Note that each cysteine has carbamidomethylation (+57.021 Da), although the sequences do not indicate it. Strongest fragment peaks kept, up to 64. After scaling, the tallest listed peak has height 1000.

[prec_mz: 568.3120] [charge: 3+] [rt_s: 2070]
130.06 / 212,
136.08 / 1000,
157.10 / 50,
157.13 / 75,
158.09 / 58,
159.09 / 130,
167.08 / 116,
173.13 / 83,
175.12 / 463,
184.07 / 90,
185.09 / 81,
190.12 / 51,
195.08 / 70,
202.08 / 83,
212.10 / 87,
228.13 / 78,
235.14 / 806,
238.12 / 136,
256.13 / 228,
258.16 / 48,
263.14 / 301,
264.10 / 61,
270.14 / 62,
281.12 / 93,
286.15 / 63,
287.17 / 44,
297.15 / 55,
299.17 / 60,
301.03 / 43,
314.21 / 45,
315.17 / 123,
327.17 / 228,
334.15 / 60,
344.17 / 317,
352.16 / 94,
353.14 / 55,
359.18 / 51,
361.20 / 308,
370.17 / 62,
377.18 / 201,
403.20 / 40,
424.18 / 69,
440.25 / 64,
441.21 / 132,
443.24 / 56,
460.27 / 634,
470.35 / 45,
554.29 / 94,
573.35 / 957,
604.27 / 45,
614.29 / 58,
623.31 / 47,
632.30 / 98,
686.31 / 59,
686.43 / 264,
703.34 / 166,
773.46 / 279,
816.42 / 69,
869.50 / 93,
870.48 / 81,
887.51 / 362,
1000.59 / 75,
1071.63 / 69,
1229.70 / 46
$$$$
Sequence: YVNPSAAINSLLVWR 99%
Modifications: none | Chemical formula: C79H123N21O21 | Calculated monoisotopic mass: 1701.9202 Da | Protein match: Hydrazine synthase subunit alpha (kuste2861, Q1Q0T2)
Fragment matches:
175.12	y1 +R
361.20	y2 +W
460.27	y3 +V
573.35	y4 +L
686.43	y5 +L
773.46	y6 +S
887.51	y7 +N
1000.59	y8 +I
1071.63	y9 +A
1229.70	y11 +SA
263.14	b2 +YV
377.18	b3 +N
632.30	b6 +PSA
703.34	b7 +A
816.42	b8 +I
158.09	y1-17
344.17	y2-17
443.24	y3-17
869.50	y7-18
870.48	y7-17
614.29	b6-18
686.31	b7-17
235.14	a2
157.10	int. PS-28
167.08	int. PS-18
184.07	int. NS-18
185.09	int. PS
202.08	int. NS
212.10	int. NP
228.13	int. IN
238.12	int. PSA-18
256.13	int. PSA
258.16	int. VW-28
286.15	int. VW
297.15	int. INS-18
299.17	int. AIN
314.21	int. SLL
315.17	int. INS
327.17	int. PSAA
370.17	int. NPSA
440.25	int. PSAAI
554.29	int. PSAAIN
136.08	imm. Y
159.09	imm. W

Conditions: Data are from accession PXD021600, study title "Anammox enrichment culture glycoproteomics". Species listed for the study: Candidatus Kuenenia stuttgartensis and Candidatus Brocadia sapporoensis. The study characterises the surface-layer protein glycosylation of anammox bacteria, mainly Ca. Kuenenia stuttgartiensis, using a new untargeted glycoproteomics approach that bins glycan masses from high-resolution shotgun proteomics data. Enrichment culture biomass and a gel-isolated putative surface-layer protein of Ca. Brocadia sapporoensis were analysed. Conditions of this sample: material: enrichment culture biomass. Digestion: trypsin. Spectra were acquired by HCD fragmentation; the instrument was Q Exactive.